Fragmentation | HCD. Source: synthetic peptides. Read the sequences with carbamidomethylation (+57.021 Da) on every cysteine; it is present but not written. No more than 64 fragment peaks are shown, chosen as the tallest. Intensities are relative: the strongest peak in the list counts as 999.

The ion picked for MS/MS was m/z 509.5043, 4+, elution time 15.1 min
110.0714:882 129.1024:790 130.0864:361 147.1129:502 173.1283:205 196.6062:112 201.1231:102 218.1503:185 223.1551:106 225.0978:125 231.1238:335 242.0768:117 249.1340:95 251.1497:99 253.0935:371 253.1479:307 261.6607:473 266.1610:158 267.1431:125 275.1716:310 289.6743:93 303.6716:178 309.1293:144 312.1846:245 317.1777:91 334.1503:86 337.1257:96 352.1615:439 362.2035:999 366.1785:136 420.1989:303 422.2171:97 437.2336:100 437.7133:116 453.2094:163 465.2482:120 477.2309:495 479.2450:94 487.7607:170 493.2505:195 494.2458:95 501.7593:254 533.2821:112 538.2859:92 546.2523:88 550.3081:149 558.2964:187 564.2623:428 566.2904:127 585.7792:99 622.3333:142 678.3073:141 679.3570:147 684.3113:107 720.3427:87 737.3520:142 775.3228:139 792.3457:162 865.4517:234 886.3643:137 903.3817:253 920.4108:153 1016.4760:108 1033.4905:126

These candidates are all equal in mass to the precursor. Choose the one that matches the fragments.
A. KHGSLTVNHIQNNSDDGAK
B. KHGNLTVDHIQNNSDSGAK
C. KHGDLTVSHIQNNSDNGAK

Option B, KHGNLTVDHIQNNSDSGAK. Matched b and y ions per candidate: 5 for A, 18 for B and 4 for C.

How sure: almost certain, 99%
What each peak is: {"imm. H": 110.0714, "y1-H2O": 129.1024, "y1-NH3": 130.0864, "y1": 147.1129, "y2-NH3": 201.1231, "y2": 218.1503, "int HI-CO": 223.1551, "int DH-CO": 225.0978, "b2-NH3": 249.1340, "int HI": 251.1497, "int DH": 253.0935, "b2": 266.1610, "b5-NH3²⁺": 267.1431, "y3": 275.1716, "int HGN": 309.1293, "b6-H2O²⁺": 317.1777, "int VDH": 352.1615, "y4": 362.2035, "int DHI": 366.1785, "b4-NH3": 420.1989, "int HGNL": 422.2171, "int TVDH": 453.2094, "int VDHI": 465.2482, "y5": 477.2309, "b9-NH3²⁺": 493.2505, "b9²⁺": 501.7593, "b5-NH3": 533.2821, "y6-H2O": 546.2523, "b5": 550.3081, "b10²⁺": 558.2964, "y6": 564.2623, "y11²⁺": 585.7792, "b11²⁺": 622.3333, "y7": 678.3073, "b12²⁺": 679.3570, "y13-NH3²⁺": 684.3113, "y8-NH3": 775.3228, "y8": 792.3457, "b8": 865.4517, "y9-NH3": 903.3817, "y9": 920.4108, "y10": 1033.4905}